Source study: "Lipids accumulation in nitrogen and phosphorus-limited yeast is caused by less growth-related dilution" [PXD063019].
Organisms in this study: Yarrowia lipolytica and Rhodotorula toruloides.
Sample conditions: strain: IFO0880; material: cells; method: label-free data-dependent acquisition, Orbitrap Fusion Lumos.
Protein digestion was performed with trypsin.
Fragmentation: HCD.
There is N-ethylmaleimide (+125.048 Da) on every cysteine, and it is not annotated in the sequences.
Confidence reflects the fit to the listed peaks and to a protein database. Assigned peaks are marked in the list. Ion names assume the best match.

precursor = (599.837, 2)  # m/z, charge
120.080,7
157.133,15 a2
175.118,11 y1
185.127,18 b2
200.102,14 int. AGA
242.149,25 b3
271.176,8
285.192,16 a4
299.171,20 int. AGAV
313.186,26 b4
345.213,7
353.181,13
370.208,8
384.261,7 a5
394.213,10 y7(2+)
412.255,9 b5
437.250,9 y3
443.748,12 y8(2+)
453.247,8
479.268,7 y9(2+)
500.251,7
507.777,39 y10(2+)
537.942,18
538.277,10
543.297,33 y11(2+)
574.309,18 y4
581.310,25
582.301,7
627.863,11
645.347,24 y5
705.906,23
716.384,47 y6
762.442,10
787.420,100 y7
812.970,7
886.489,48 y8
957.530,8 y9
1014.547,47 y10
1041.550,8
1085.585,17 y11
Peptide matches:
#1 IAGAVAAAHYVR 0.99
Calculated monoisotopic mass: 1197.6618 Da
Share of listed intensity explained: 77%
Backbone bonds with an ion: 10 of 11
Neutral mass: 1197.659 Da
Termini: one end was not made by the enzyme